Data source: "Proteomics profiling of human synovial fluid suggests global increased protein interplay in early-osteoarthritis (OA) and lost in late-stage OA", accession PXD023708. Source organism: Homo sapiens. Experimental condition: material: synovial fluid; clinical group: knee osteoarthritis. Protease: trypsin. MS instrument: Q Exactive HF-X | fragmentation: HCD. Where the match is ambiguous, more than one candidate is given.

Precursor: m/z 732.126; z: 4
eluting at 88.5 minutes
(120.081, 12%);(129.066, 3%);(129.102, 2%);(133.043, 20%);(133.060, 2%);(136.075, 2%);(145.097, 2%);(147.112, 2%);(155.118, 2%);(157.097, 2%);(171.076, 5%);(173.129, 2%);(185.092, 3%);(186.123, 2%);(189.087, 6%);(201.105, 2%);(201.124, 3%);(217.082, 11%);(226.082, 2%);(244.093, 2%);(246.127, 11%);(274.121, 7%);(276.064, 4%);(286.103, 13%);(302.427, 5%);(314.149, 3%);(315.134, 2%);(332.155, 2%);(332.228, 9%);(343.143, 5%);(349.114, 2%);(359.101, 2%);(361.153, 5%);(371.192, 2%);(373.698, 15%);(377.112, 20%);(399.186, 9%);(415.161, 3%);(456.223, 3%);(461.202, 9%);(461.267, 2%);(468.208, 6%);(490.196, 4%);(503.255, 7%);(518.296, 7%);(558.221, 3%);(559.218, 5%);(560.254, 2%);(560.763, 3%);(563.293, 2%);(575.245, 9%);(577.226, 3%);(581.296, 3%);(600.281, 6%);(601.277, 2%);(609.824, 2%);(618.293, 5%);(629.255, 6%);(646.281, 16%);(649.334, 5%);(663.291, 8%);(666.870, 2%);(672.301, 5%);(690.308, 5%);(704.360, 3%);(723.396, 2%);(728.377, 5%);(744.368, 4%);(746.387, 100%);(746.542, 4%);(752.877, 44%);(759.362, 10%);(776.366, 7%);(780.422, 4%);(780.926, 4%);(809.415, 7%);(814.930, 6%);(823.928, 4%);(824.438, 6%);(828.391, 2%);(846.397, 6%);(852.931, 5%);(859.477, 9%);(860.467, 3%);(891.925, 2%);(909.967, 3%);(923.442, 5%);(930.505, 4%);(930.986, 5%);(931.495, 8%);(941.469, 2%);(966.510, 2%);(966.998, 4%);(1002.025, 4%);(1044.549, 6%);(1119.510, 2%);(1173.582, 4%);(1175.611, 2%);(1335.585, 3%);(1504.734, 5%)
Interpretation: LEK(cam)EVGTPHGIILDSVDAAFIC(cam)PGSSR [outside chance]; alternatively LEKEVGTPH(cam)GIILDSVDAAFIC(cam)PGSSR [outside chance]
Matched peaks (best match): {"immonium C(cam)": 133.043, "immonium F": 120.081, "y6": 663.291, "b17²⁺ isotope": 931.495, "y7": 776.366, "y5": 503.255, "b15-H2O²⁺": 814.930, "b17²⁺": 930.986, "y8": 923.442, "b14²⁺ isotope": 780.926, "b14²⁺": 780.422, "b19²⁺": 1002.025, "b15²⁺": 823.928, "y3-NH3": 332.155, "b18²⁺": 966.510, "b11²⁺": 609.824}